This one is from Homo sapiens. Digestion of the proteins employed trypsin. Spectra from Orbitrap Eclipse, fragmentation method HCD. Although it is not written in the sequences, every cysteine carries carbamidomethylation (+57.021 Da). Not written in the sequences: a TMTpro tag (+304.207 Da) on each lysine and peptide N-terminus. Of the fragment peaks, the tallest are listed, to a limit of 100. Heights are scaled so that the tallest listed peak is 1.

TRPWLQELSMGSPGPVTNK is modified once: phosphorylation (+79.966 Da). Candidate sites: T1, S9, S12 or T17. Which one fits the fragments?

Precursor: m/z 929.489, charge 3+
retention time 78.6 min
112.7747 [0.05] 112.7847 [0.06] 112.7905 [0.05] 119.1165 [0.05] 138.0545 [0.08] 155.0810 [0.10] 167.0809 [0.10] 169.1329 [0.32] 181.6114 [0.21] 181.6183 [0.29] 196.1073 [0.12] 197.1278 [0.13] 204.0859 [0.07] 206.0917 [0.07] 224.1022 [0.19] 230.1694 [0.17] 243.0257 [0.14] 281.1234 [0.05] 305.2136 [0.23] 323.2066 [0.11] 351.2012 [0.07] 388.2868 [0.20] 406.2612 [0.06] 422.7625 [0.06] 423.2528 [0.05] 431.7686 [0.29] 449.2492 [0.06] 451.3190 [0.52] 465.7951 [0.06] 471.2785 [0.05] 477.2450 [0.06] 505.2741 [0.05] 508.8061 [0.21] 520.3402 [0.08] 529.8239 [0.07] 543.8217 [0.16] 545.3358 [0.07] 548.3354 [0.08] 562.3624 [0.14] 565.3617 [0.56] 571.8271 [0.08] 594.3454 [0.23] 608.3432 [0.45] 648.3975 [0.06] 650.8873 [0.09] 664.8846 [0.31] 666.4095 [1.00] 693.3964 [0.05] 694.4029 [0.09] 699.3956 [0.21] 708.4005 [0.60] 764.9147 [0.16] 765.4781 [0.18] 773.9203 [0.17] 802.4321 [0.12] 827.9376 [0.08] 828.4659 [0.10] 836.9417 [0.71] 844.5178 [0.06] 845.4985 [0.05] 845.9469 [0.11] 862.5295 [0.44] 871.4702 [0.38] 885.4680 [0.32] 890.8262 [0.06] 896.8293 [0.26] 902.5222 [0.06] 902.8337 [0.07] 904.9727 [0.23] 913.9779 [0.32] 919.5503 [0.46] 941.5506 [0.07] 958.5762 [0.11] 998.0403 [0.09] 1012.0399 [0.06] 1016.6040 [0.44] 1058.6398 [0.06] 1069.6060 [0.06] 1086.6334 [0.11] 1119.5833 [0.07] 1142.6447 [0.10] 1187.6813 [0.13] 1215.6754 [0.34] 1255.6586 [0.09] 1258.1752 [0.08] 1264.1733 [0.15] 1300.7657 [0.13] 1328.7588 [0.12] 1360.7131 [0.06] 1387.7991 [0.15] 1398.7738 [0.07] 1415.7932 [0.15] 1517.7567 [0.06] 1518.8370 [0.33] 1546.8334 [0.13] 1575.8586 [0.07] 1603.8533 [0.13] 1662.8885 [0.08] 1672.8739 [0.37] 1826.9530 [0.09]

TRPWLQELSMGS[+79.9663]PGPVTNK, modified at S12. Judged by b9^2 at 708.4005, b10^2 at 773.9203 and b9 at 1415.7932, the fit is to S12 and not to S9. y3 at 666.4095, y6 at 919.5503 and y7 at 1016.6040 can be matched with the modification on S12, but not with it on T17. Take b7^2 at 608.3432, b9^2 at 708.4005 and b7 at 1215.6754: this evidence fits S12 and not T1.

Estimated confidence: 0.99
Assigned peaks:
155.0810 internal PG
169.1329 internal PV-CO
197.1278 internal PV
305.2136 whole tag
351.2012 internal PGPV
406.2612 b1
422.7625 y5-H2O^2
423.2528 b4^2
431.7686 y5^2
451.3190 y1
471.2785 b5-NH3^2
508.8061 y7^2
543.8217 b6^2
545.3358 b2-NH3
548.3354 y2-NH3
562.3624 b2
565.3617 y2
571.8271 y9-H3PO4^2
608.3432 b7^2
648.3975 y3-H2O
664.8846 b8^2
666.4095 y3
699.3956 b9-H2O^2
708.4005 b9^2
764.9147 b10-H2O^2
765.4781 y4
773.9203 b10^2
802.4321 b11^2
828.4659 b4-NH3
836.9417 b12-H3PO4^2
844.5178 y5-H2O
845.4985 b4
862.5295 y5
885.4680 b13-H3PO4^2
896.8293 prec-H3PO4^3
902.5222 y6-NH3
913.9779 b14-H3PO4^2
919.5503 y6
941.5506 b5-NH3
958.5762 b5
1012.0399 b16-H3PO4^2
1016.6040 y7
1058.6398 a6
1069.6060 b6-NH3
1086.6334 b6
1119.5833 b18-H3PO4^2
1142.6447 y9-H3PO4
1187.6813 a7
1215.6754 b7
1300.7657 a8
1328.7588 b8
1360.7131 y11-H3PO4
1387.7991 a9
1398.7738 b9-NH3
1415.7932 b9
1518.8370 a10
1546.8334 b10
1575.8586 a11
1603.8533 b11
1672.8739 b12-H3PO4
1826.9530 b14-H3PO4